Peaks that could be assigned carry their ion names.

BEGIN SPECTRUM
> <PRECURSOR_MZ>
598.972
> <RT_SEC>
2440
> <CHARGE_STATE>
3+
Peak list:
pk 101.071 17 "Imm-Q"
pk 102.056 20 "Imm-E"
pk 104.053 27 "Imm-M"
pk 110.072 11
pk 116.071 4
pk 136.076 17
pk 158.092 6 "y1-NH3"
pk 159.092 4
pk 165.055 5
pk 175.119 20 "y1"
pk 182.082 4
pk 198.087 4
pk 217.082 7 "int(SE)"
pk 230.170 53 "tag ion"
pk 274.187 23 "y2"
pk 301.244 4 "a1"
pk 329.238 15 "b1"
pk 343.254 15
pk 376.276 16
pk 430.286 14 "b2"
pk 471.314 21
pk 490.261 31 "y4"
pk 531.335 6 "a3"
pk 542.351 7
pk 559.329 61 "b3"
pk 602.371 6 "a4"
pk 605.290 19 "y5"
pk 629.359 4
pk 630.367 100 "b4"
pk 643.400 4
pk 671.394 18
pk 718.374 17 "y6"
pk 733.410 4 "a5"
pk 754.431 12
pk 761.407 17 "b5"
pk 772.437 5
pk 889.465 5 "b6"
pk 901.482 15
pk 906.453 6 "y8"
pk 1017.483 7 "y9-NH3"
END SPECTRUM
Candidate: [TMT6plex]-VTEAMQSTLDSEVR [99%]
Monoisotopic mass: 1793.9032 Da
Share of listed intensity explained: 74%
Cleavages seen: 11 of 13
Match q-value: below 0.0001
Observed mass: 1793.894 Da
Order not shown by the fragments: S7-T8, S11-E12

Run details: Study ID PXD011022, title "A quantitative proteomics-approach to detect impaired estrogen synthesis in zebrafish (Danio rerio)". The sample under study is from Danio rerio. Sample details: material: testis; time: 21 days exposure. Digest: trypsin. Instrument: Q Exactive.